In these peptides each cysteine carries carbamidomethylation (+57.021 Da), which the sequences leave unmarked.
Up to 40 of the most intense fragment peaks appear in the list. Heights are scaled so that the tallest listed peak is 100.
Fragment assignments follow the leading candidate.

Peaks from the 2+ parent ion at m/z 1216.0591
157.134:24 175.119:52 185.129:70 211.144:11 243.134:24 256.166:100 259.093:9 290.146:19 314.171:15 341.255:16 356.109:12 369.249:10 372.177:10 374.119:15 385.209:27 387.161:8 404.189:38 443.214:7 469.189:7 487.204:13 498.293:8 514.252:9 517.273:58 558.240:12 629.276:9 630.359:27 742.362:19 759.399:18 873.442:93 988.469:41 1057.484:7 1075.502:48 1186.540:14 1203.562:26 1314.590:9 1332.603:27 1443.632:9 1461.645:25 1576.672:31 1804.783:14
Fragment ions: 175.119 (y1 +R); 290.146 (y2 +D); 404.189 (y3 +N); 517.273 (y4 +L); 630.359 (y5 +I); 759.399 (y6 +E); 873.442 (y7 +N); 988.469 (y8 +N[+0.9840]); 1075.502 (y9 +S); 1203.562 (y10 +Q); 1332.603 (y11 +E); 1461.645 (y12 +E); 1576.672 (y13 +D); 1804.783 (y15 +DL); 185.129 (b2 +IA); 256.166 (b3 +A); 369.249 (b4 +L); 498.293 (b5 +E); 742.362 (b7 +ED); 387.161 (y3-NH3); 1057.484 (y9-H2O); 1186.540 (y10-NH3); 1314.590 (y11-H2O); 157.134 (a2); 341.255 (a4); 243.134 (internal LE); 259.093 (internal EE); 314.171 (internal ALE); 356.109 (internal EED-H2O); 372.177 (internal LEE); 374.119 (internal EED); 385.209 (internal AALE); 443.214 (internal ALEE); 487.204 (internal LEED)
Proposed sequence: IAALEEDLDEEQSN[+0.9840]NEILNDR
Confidence in the match: 95%
Modifications: deamidation on N14
Formula: C99H159N27O44
Monoisotopic mass: 2430.1034 Da
Bond coverage: 19 of 20

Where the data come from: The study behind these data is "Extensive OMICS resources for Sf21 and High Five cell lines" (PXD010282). The study covers Spodoptera frugiperda and Trichoplusia ni. The sample: strain: Sf21; material: cells; extract: tryptic peptides, high pH reversed-phase prefractionated; method: MaxQuant Andromeda peak list, HCD FTMS. The proteins underwent trypsin digestion. Peaks come from MaxQuant's processed lists, in which most multiply charged fragments are given as 1+.